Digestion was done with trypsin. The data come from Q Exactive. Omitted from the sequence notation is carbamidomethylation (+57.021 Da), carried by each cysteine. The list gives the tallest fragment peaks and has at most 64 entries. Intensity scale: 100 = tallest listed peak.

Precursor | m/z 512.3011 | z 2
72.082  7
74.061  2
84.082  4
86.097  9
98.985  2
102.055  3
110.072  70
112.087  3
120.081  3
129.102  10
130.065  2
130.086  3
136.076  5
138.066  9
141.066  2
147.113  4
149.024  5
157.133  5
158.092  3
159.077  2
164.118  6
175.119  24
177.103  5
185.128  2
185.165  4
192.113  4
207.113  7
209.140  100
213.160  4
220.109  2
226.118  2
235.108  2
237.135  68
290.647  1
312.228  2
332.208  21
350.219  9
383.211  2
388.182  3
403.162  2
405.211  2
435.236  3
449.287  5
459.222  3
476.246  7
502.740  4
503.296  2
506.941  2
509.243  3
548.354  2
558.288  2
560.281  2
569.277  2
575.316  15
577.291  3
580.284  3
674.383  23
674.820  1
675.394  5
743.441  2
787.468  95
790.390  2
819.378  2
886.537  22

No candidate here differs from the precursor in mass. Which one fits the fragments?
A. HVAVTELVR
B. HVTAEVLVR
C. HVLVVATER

Candidate C, HVLVVATER. Ion matches (b and y): 4 for A, 4 for B and 11 for C.

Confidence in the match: very strong, 99%
Peak identities: immonium V at 72.082; immonium T at 74.061; immonium L/I at 86.097; immonium E at 102.055; immonium H at 110.072; immonium R-NH3 at 112.087; y1-NH3 at 158.092; y1 at 175.119; internal-VL-CO at 185.165; a2 at 209.140; internal-VL at 213.160; b2 at 237.135; internal-VLV at 312.228; b3-H2O at 332.208; b3 at 350.219; y3-NH3 at 388.182; y3 at 405.211; b4 at 449.287; y4-NH3 at 459.222; y4 at 476.246; precursor-H2O^2+ at 503.296; b5 at 548.354; y5-NH3 at 558.288; y5 at 575.316; y6 at 674.383; y7 at 787.468; y8 at 886.537